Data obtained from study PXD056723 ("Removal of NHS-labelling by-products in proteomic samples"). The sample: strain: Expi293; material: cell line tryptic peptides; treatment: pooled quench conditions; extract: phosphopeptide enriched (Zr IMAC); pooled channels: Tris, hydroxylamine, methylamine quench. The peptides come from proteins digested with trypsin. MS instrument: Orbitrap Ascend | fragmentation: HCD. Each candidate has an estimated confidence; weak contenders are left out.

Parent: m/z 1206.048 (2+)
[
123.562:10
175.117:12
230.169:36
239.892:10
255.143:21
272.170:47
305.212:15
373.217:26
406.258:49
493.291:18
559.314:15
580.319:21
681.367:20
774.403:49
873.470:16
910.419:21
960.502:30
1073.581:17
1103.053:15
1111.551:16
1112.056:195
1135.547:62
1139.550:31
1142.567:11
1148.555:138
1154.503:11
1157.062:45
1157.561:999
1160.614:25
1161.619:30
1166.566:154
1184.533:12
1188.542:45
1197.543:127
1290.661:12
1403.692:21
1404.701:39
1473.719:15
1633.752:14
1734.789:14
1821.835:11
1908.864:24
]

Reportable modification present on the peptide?
Reportable modification: yes; a TMTpro tag on the N-terminus, carbamidomethylation on C5 and phosphorylation on S6.

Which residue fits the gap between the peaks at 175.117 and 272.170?
Subtraction gives 97.053, which matches the residue mass of proline (P) (97.053).

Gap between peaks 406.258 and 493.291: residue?
The match is serine (S): gap 87.033, residue mass 87.032.

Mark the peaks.
y1 +R = 175.117, y2 +P = 272.170, y3 +T = 373.217, y5 +SV = 559.314, y8 +GGT = 774.403, y9 +V = 873.470, y10 +S = 960.502, y11 +L = 1073.581, y12 +S = 1160.614, y14 +NE = 1403.692, b1 +[TMTpro]-T = 406.258, b2 +S = 493.291, b3 +S = 580.319, b4 +T = 681.367, y2-NH3 = 255.143, b6-H3PO4 = 910.419, parent-H3PO4²⁺ = 1157.062, parent-NH3²⁺ = 1197.543, intact tag = 305.212, y12+i = 1161.619

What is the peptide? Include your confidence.
* [TMTpro]-TSSTC[Carbamidomethyl]S[Phospho]NESLSVGGTSVTPR | good
* [TMTpro]-TSST[Phospho]C[Carbamidomethyl]SNESLSVGGTSVTPR | speculative
Same sequence; the site is what is uncertain.

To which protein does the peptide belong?
TBC1 domain family member 4 (TBC1D4, O60343, Homo sapiens), residues 749 to 768.

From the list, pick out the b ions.
b1, b2, b3 and b4.

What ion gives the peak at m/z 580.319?
The peak at m/z 580.319 is the ion b3, which here means the first 3 residues (TSS), charge 1+.